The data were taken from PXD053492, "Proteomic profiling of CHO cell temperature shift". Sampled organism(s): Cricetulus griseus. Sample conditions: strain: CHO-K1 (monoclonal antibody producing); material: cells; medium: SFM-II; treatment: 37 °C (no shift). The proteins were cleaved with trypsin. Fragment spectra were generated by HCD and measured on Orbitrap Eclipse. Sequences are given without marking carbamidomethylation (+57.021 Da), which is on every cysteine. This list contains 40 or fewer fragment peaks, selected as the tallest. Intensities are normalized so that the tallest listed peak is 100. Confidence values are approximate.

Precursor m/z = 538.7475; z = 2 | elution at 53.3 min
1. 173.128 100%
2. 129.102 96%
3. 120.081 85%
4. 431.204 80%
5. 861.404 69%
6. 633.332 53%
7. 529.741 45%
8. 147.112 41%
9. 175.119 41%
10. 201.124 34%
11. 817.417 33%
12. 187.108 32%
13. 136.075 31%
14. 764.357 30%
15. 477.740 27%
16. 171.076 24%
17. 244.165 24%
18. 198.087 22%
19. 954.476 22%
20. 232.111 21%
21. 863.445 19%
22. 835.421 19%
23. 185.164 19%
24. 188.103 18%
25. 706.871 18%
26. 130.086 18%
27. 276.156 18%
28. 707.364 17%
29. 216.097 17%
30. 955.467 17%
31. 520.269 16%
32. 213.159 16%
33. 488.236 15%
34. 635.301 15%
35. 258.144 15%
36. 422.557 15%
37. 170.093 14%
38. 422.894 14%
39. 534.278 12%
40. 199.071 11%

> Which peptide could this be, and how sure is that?
QSPEDMLEK (confidence 99%)

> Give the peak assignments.
129.102: y1-H2O, 130.086: y1-NH3, 147.112: y1, 188.103: a2, 198.087: b2-H2O, 199.071: b2-NH3, 216.097: b2, 258.144: y2-H2O, 276.156: y2, 431.204: y7++, 529.741: p-H2O++, 635.301: y5, 764.357: y6, 861.404: y7

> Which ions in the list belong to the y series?
y1, y2, y5, y6 and y7.

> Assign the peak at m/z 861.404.
Ion: y7. m/z: 861.404. Corresponds to the last 7 residues (PEDMLEK), charge 1+.

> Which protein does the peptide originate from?
Hexosyltransferase (B3galt6, A0A061IHN4), residues 277 to 285.